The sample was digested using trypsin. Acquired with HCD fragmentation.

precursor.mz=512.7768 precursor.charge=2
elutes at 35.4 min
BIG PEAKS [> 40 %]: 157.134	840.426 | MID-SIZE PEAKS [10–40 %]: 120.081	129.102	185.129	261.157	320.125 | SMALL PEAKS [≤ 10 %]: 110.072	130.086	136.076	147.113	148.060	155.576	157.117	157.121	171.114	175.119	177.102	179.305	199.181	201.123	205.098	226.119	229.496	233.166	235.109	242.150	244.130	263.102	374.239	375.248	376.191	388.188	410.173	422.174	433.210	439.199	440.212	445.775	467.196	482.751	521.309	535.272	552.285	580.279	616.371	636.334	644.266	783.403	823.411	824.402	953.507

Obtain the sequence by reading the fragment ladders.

The 2+ precursor ion, m/z 512.7768, has neutral mass 1023.539 Da.

The y-ion series, read from the C-terminus, with a start of 19.018 (water plus a proton):
y1 147.113: +128.095 = K
y2 261.157: +114.044 = N
y3 374.239: +113.082 = L/I
y4 521.309: +147.070 = F
y5 636.334: +115.025 = D
y6 783.403: +147.069 = F
y7 840.426: +57.023 = G
y8 953.507: +113.081 = L/I
Last y ion to MH+: 71.04 = A

In the b series, reading runs from the N-terminus and begins at a proton (1.007):
b2 185.129: +184.122 = a mass that would fit A + L/I
b3 242.150: +57.021 = G

We match the spectrum to ALGFDFLNK, calculated mass 1023.539 Da. The mass differences alone cannot distinguish L from I.

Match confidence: very high, 99%
Peak annotations: 120.081: imm F; 129.102: y1-H2O; 130.086: y1-NH3; 147.113: y1; 157.134: a2; 171.114: LG internal; 177.102: GF-CO internal; 185.129: b2; 205.098: GF internal; 235.109: FD-CO internal; 242.150: b3; 244.130: y2-NH3; 261.157: y2; 263.102: FD internal; 320.125: GFD internal; 374.239: y3; 410.173: FDF internal; 433.210: LGFD internal; 467.196: GFDF internal; 521.309: y4; 636.334: y5; 783.403: y6; 840.426: y7; 953.507: y8